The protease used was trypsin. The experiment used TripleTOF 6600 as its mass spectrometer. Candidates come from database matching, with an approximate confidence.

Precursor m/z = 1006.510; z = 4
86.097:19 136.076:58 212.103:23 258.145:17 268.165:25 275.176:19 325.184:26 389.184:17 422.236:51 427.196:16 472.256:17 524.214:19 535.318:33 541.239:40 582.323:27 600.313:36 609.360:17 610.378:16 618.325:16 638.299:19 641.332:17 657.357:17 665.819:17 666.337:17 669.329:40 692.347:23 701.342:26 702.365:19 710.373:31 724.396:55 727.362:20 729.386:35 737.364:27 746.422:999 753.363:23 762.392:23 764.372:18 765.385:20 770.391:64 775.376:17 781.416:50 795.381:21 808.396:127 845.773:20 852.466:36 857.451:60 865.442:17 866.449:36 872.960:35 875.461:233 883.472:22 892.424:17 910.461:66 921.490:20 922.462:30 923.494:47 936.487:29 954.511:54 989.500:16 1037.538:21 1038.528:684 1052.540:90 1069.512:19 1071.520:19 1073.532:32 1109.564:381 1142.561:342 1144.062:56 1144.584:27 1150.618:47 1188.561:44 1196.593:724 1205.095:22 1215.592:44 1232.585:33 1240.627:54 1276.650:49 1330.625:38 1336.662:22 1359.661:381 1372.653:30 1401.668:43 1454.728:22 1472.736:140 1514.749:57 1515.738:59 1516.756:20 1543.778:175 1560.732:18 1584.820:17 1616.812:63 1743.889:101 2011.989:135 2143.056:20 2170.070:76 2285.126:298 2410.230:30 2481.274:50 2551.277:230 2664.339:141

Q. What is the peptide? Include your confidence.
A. AAPKQLDQAEYDALTKPSQNNPVALYSAYEPNLFQK (confidence 99%)

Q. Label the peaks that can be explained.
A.
- 746.422: y6
- 1196.593: y10
- 1038.528: y8
- 1109.564: y9
- 1359.661: y11
- 1142.561: b21^2
- 875.461: y7
- 2551.277: b24
- 1543.778: y13
- 2664.339: b25
- 1472.736: y12
- 808.396: b15^2
- 1743.889: b16
- 1052.540: b10
- 2170.070: b20
- 857.451: y7-18
- 136.076: imm(Y)
- 1514.749: b14
- 724.396: b7
- 1240.627: b23^2
- 422.236: y3
- 923.494: b9
- 1215.592: b11
- 1401.668: b13
- 541.239: PSQNN internal
- 1330.625: b12
- 600.313: PNLFQ internal
- 852.466: b8
- 729.386: y6-17
- 535.318: y4
- 582.323: PKQLD internal
- 701.342: b13^2
- 325.184: y5^2
- 268.165: y4^2
- 212.103: NP internal
- 1454.728: y12-18
- 86.097: imm(L/I)
- 275.176: y2
- 258.145: y2-17
- 472.256: PNLF internal
- 609.360: b6
- 665.819: b12^2
- 427.196: PSQN internal

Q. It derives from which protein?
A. Ubiquinol oxidase subunit 2 (cyoA, A0A4Y9TBS4), residues 239 to 274.

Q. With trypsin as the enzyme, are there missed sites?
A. The peptide has 1, after K4.

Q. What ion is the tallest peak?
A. Assignment for m/z 746.422: y6, i.e. the last 6 residues (PNLFQK), charge 1+.